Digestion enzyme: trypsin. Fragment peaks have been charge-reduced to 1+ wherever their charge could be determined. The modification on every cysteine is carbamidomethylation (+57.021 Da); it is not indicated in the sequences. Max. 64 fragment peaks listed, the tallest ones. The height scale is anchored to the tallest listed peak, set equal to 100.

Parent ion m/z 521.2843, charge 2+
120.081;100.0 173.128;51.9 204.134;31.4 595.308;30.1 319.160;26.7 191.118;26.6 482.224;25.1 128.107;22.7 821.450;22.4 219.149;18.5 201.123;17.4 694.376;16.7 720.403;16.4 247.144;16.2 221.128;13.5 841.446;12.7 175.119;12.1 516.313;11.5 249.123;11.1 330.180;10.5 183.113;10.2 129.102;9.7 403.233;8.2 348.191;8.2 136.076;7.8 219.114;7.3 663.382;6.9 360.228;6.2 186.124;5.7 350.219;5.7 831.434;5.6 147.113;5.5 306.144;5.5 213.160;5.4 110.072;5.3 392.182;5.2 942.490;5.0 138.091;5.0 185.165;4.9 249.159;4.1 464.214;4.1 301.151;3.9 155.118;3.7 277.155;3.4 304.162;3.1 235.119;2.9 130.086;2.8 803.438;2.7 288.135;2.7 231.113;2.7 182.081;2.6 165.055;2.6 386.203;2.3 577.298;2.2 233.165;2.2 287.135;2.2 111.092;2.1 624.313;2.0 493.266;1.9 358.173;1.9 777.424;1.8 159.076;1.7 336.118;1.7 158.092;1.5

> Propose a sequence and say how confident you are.
VTFVLYDGK
Assignment confidence: 0.99

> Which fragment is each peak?
147.113 (y1 +K), 204.134 (y2 +G), 319.160 (y3 +D), 482.224 (y4 +Y), 595.308 (y5 +L), 694.376 (y6 +V), 841.446 (y7 +F), 942.490 (y8 +T), 201.123 (b2 +VT), 348.191 (b3 +F), 129.102 (y1-H2O), 130.086 (y1-NH3), 186.124 (y2-H2O), 301.151 (y3-H2O), 464.214 (y4-H2O), 577.298 (y5-H2O), 183.113 (b2-H2O), 330.180 (b3-H2O), 173.128 (a2), 185.165 (internal VL-CO), 213.160 (internal VL), 219.149 (internal FV-CO), 221.128 (internal TF-CO), 231.113 (internal TF-H2O), 247.144 (internal FV), 249.123 (internal TF), 249.159 (internal LY-CO), 277.155 (internal LY), 336.118 (internal YDG), 360.228 (internal FVL), 392.182 (internal LYD), 120.081 (F immonium), 136.076 (Y immonium)

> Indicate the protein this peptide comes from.
Adrenodoxin (LOC118278565, A0A9R0DHK1, Spodoptera frugiperda), residues 50 to 58 (other genes whose proteins hold it: 2).

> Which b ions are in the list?
b2 and b3.